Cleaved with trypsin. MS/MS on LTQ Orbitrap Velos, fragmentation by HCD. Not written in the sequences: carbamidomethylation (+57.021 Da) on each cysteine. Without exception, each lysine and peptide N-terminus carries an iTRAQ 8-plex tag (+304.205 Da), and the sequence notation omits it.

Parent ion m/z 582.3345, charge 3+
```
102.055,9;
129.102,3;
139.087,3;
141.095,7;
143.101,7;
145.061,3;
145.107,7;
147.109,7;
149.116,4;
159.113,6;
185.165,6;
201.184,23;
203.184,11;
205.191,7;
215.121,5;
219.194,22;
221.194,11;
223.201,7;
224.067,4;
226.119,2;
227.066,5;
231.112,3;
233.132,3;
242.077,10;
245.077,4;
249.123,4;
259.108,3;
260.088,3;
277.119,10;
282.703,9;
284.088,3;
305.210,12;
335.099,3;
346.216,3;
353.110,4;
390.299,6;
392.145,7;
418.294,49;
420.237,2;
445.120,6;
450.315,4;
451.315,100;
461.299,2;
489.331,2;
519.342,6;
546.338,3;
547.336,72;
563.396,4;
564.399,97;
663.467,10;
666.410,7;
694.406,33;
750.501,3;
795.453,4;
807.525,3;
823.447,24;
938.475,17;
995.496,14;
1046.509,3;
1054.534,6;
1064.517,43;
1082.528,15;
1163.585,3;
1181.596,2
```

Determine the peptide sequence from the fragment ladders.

For precursor m/z 582.3345 and charge 3+: neutral mass 1743.982 Da.

y ladder (C-terminus first), start = water + proton (19.018):
y1 451.315: +432.297 = K(+304.21)
y2 564.399: +113.084 = L/I
y3 663.467: +99.068 = V
y4 750.501: +87.034 = S
y5 807.525: +57.024 = G
From the last y ion to the whole peptide (MH+): 937.46 = a stretch of undetermined residues

b ladder as read from the N-terminus, with a proton (1.007) as the base:
b1 418.294: +417.287 = L/I with the terminal +304.21
b2 547.336: +129.042 = E
b3 694.406: +147.070 = F
b4 823.447: +129.041 = E
b5 938.475: +115.028 = D
b6 995.496: +57.021 = G
b7 1082.528: +87.032 = S
b8 1181.596: +99.068 = V
Subtracting water and the last b ion from MH+: 545.38 = perhaps K(+304.21) + L/I (order unknown)

We match the spectrum to LEFEDGSVLK, calculated mass 1743.987 Da. The ladders do not distinguish L from I.

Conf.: 0.99
Interpreted peaks: 451.32 is y1, 564.40 is y2, 282.70 is y2++, 663.47 is y3, 750.50 is y4, 807.53 is y5, 418.29 is b1, 547.34 is b2, 694.41 is b3, 823.45 is b4, 938.48 is b5, 995.50 is b6, 1082.53 is b7, 1181.60 is b8, 1064.52 is b7-H2O, 1163.59 is b8-H2O, 390.30 is a1, 519.34 is a2, 666.41 is a3, 795.45 is a4, 1054.53 is a7, 145.06 is int(GS), 227.07 is int(ED-H2O), 242.08 is int(DGS-H2O), 245.08 is int(ED), 249.12 is int(EF-CO), 259.11 is int(EF-H2O), 260.09 is int(DGS), 277.12 is int(EF), 392.15 is int(FED), 102.06 is imm. E, 305.21 is cleaved tag